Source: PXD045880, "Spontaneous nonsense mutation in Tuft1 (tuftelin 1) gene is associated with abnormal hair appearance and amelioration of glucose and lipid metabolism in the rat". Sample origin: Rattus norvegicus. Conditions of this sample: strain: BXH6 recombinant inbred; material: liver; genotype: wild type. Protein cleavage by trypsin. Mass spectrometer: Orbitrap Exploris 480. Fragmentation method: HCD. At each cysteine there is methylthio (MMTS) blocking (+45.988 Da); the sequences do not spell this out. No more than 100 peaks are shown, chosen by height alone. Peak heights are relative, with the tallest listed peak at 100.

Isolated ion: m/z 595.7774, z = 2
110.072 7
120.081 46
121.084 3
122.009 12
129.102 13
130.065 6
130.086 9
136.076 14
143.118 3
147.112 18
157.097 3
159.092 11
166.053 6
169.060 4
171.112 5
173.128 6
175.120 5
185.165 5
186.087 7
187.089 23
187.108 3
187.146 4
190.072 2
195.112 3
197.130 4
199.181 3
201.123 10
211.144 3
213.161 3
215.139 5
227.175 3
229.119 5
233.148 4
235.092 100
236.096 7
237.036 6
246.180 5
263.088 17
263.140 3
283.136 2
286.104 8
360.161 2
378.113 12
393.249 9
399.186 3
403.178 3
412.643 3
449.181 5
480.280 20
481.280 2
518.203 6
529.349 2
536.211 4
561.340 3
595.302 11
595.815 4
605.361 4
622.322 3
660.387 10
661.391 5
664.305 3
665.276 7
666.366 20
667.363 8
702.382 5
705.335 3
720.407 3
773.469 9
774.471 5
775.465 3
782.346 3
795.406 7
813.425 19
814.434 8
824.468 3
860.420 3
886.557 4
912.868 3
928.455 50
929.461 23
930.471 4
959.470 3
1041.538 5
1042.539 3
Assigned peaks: 147.112: y(1) | 246.180: y(2) | 393.249: y(3) | 480.280: y(4) | 813.425: y(6) | 928.455: y(7) | 1041.538: y(8) | 263.088: b(2) | 378.113: b(3) | 129.102: y(1)-18 | 130.086: y(1)-17 | 122.009: a(1) | 235.092: a(2) | 201.123: int. LD-28 | 229.119: int. LD | 449.181: int. DFW | 536.211: int. DFWS | 120.081: Imm-F | 159.092: Imm-W | 121.084: Imm-F iso1 | 236.096: a(2) iso1 | 481.280: y(4) iso1 | 814.434: y(6) iso1 | 929.461: y(7) iso1 | 930.471: y(7) iso2 | 1042.539: y(8) iso1
Shortlist:
#1 CLDFWSFVK | secure
Chemical formula: C57H79N11O13S2 | Calculated mass: 1189.5300 Da | Precursor error: +8.6 ppm | Share of listed intensity explained: 58% | Bond coverage: 7 of 8 | Species: Rattus norvegicus